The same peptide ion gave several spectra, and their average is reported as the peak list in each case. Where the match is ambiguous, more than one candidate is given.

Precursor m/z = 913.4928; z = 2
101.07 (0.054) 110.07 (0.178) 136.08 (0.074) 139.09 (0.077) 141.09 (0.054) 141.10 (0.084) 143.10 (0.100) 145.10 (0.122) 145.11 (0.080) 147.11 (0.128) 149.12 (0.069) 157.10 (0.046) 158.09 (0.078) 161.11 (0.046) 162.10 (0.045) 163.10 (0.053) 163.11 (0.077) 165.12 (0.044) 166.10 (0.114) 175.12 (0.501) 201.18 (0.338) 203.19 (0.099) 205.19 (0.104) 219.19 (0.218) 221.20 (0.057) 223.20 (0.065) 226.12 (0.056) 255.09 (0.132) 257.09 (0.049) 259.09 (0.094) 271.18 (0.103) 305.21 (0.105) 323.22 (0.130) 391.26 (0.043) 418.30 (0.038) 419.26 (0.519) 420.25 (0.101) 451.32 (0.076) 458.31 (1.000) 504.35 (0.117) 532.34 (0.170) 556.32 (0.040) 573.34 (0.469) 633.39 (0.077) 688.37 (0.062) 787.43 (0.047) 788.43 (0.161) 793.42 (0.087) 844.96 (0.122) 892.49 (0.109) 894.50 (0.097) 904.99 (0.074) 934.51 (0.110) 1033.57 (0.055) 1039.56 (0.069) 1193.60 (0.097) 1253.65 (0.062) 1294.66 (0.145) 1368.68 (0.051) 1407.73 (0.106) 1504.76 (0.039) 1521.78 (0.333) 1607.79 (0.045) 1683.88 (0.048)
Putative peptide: (itraq8)-NLTC(cam)VFVDN(deam)GLLR - confident
Modified residues: an iTRAQ 8-plex tag on the N-terminus, carbamidomethylation on C4 and deamidation on N9
Cleavages seen: 10 of 12
Residues whose order the peaks leave open: G10-L12
Identified fragments:
101.07 (0.054) [?] 110.07 (0.178) [?] 136.08 (0.074) [?] 139.09 (0.077) [?] 141.09 (0.054) [?] 141.10 (0.084) [?] 143.10 (0.100) [?] 145.10 (0.122) [?] 145.11 (0.080) [?] 147.11 (0.128) [?] 149.12 (0.069) [?] 157.10 (0.046) [?] 158.09 (0.078) [y1-NH3] 161.11 (0.046) [?] 162.10 (0.045) [?] 163.10 (0.053) [?] 163.11 (0.077) [?] 165.12 (0.044) [?] 166.10 (0.114) [?] 175.12 (0.501) [y1] 201.18 (0.338) [?] 203.19 (0.099) [?] 205.19 (0.104) [?] 219.19 (0.218) [?] 221.20 (0.057) [?] 223.20 (0.065) [?] 226.12 (0.056) [?] 255.09 (0.132) [?] 257.09 (0.049) [?] 259.09 (0.094) [?] 271.18 (0.103) [y2-NH3] 305.21 (0.105) [tag ion] 323.22 (0.130) [?] 391.26 (0.043) [a1] 418.30 (0.038) [?] 419.26 (0.519) [b1] 420.25 (0.101) [?] 451.32 (0.076) [?] 458.31 (1.000) [y4] 504.35 (0.117) [a2] 532.34 (0.170) [b2] 556.32 (0.040) [?] 573.34 (0.469) [y5] 633.39 (0.077) [b3] 688.37 (0.062) [y6] 787.43 (0.047) [y7] 788.43 (0.161) [?] 793.42 (0.087) [b4] 844.96 (0.122) [?] 892.49 (0.109) [b5] 894.50 (0.097) [?] 904.99 (0.074) [p-NH3 2+] 934.51 (0.110) [y8] 1033.57 (0.055) [y9] 1039.56 (0.069) [b6] 1193.60 (0.097) [y10] 1253.65 (0.062) [b8] 1294.66 (0.145) [y11] 1368.68 (0.051) [b9] 1407.73 (0.106) [y12] 1504.76 (0.039) [?] 1521.78 (0.333) [?] 1607.79 (0.045) [?] 1683.88 (0.048) [?]

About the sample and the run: Sample organism: Escherichia coli. Acquired with HCD fragmentation.